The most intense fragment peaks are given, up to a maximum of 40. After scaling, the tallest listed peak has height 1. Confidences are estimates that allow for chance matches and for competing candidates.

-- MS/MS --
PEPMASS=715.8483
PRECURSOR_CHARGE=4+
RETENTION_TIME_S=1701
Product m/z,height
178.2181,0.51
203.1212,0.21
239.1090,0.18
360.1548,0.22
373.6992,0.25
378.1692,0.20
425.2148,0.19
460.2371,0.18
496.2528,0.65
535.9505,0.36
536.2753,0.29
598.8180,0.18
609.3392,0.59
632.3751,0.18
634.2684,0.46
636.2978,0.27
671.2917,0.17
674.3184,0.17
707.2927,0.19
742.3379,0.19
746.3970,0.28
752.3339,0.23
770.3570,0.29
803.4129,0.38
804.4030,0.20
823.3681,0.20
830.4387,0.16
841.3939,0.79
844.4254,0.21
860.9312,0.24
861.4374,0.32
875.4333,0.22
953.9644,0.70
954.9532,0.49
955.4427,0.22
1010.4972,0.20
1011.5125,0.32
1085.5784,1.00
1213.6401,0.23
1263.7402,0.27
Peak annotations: 203.1212 a2 | 373.6992 y6^2 | 425.2148 y3 | 496.2528 y4 | 535.9505 y14^3 | 598.8180 y10-17^2 | 609.3392 y5 | 636.2978 y17^3 | 671.2917 b6 | 746.3970 y6 | 752.3339 b7-18 | 770.3570 b7 | 803.4129 y14^2 | 823.3681 b8-18 | 841.3939 b8 | 860.9312 y15^2 | 861.4374 y15^2 13C | 875.4333 y7 | 953.9644 y17^2 | 1010.4972 y18^2 | 1011.5125 b10 | 1085.5784 y9 | 1213.6401 y10
Candidate: VMTHDSVALGEDGPTHQPIEHLASYR [near certain, 99%]
Mods: none
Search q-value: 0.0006
Protein: Uncharacterized protein (I4F81_011448, A0ACC3CFC2)
Location: 530-555
Observed mass: 2859.364 Da
Peptide ends: one end was not made by the enzyme
Stretches of unproven order: V1-S6, G13-H16, P18-I19, S24-R26

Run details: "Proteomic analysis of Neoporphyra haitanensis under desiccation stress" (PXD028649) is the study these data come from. Material from Pyropia haitanensis was analysed. Freeze-dried thalli lysed in SDT buffer, acetone-precipitated, trypsin-digested, desalted; peptides fractionated and analysed by nano-LC (Easy-nLC 1200, PepMap C18) MS/MS on an Orbitrap Fusion Lumos; label-free quantification. Conditions of this sample: material: thalli; treatment: desiccation to 5% relative water content. The proteins were cleaved with trypsin. Acquisition: HCD on Orbitrap Fusion Lumos.